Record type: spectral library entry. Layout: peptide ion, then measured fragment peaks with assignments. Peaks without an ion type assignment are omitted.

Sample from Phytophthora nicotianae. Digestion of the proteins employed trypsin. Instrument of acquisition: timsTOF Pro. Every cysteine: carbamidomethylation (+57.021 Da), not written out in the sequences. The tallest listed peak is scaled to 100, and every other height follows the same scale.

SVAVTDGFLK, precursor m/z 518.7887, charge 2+
m_z=407.270; rel_int=1; label=y3,
m_z=464.290; rel_int=3; label=y4,
m_z=579.311; rel_int=1; label=y5,
m_z=680.365; rel_int=35; label=y6,
m_z=779.433; rel_int=19; label=y7,
m_z=832.457; rel_int=6; label=y8-H2O,
m_z=833.449; rel_int=2; label=y8-NH3,
m_z=850.470; rel_int=100; label=y8
Chance of being right: 0.99

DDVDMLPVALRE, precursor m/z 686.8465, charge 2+
m_z=399.255; rel_int=2; label=y7++,
m_z=417.247; rel_int=2; label=y3,
m_z=445.159; rel_int=7; label=b4,
m_z=488.284; rel_int=6; label=y4,
m_z=548.201; rel_int=2; label=a5,
m_z=576.204; rel_int=10; label=b5,
m_z=684.408; rel_int=100; label=y6,
m_z=689.281; rel_int=16; label=b6,
m_z=797.491; rel_int=25; label=y7,
m_z=1043.556; rel_int=23; label=y9
Chance of being right: 0.99

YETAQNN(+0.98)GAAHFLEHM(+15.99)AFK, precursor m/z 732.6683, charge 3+
m_z=265.119; rel_int=3; label=a2,
m_z=293.114; rel_int=4; label=b2,
m_z=376.151; rel_int=3; label=b3-H2O,
m_z=394.168; rel_int=4; label=b3,
m_z=430.197; rel_int=2; label=internal ETAQ,
m_z=447.193; rel_int=3; label=b4-H2O,
m_z=465.204; rel_int=2; label=b4,
m_z=593.247; rel_int=3; label=b5,
m_z=659.325; rel_int=1; label=y11++,
m_z=687.840; rel_int=3; label=y12++,
m_z=714.363; rel_int=1; label=y6-CH4SO,
m_z=891.442; rel_int=2; label=y7,
m_z=901.920; rel_int=7; label=y16++,
m_z=907.391; rel_int=2; label=b16-H2O++,
m_z=943.447; rel_int=5; label=y17-H2O++,
m_z=1016.961; rel_int=1; label=y18++,
m_z=1038.489; rel_int=2; label=y8,
m_z=1489.689; rel_int=15; label=y13,
m_z=1603.735; rel_int=17; label=y14,
m_z=1667.793; rel_int=1; label=y15-CH4SO,
m_z=1713.783; rel_int=5; label=y15-H2O,
m_z=1714.786; rel_int=8; label=y15-NH3,
m_z=1731.800; rel_int=14; label=y15,
m_z=1785.813; rel_int=3; label=y16-NH3,
m_z=1885.849; rel_int=5; label=y17-H2O,
m_z=1903.890; rel_int=75; label=y17,
m_z=2031.899; rel_int=5; label=b18-H2O,
m_z=2032.914; rel_int=10; label=y18,
m_z=2195.985; rel_int=100; label=p
Chance of being right: 0.90
Not ruled out: YETAQNN(+0.98)GAAHFLEH(+15.99)MAFK - 0.05

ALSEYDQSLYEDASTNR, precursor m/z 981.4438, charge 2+
m_z=477.245; rel_int=3; label=y4,
m_z=546.257; rel_int=1; label=b5-H2O,
m_z=564.264; rel_int=1; label=b5,
m_z=679.297; rel_int=3; label=b6,
m_z=781.345; rel_int=1; label=y13++,
m_z=792.350; rel_int=7; label=y7,
m_z=807.355; rel_int=4; label=b7,
m_z=845.866; rel_int=1; label=y14++,
m_z=876.377; rel_int=2; label=b8-H2O,
m_z=894.387; rel_int=2; label=b8,
m_z=955.413; rel_int=9; label=y8,
m_z=989.471; rel_int=3; label=b9-H2O,
m_z=1007.470; rel_int=2; label=b9,
m_z=1155.530; rel_int=6; label=y10,
m_z=1170.531; rel_int=3; label=b10,
m_z=1283.589; rel_int=2; label=y11,
m_z=1398.614; rel_int=2; label=y12,
m_z=1414.618; rel_int=1; label=b12,
m_z=1759.727; rel_int=1; label=y15-H2O,
m_z=1777.762; rel_int=7; label=y15,
m_z=1961.876; rel_int=100; label=p
Chance of being right: 0.99

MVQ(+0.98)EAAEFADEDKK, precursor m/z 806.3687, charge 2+
m_z=489.205; rel_int=2; label=b4,
m_z=560.241; rel_int=2; label=b5,
m_z=631.277; rel_int=2; label=b6,
m_z=634.305; rel_int=1; label=y5,
m_z=705.340; rel_int=2; label=y6,
m_z=760.317; rel_int=1; label=b7,
m_z=852.410; rel_int=4; label=y7,
m_z=981.457; rel_int=4; label=y8,
m_z=1052.492; rel_int=5; label=y9,
m_z=1123.528; rel_int=3; label=y10,
m_z=1252.575; rel_int=2; label=y11,
m_z=1363.612; rel_int=2; label=y12-H2O,
m_z=1381.622; rel_int=9; label=y12,
m_z=1611.726; rel_int=100; label=p
Chance of being right: 0.99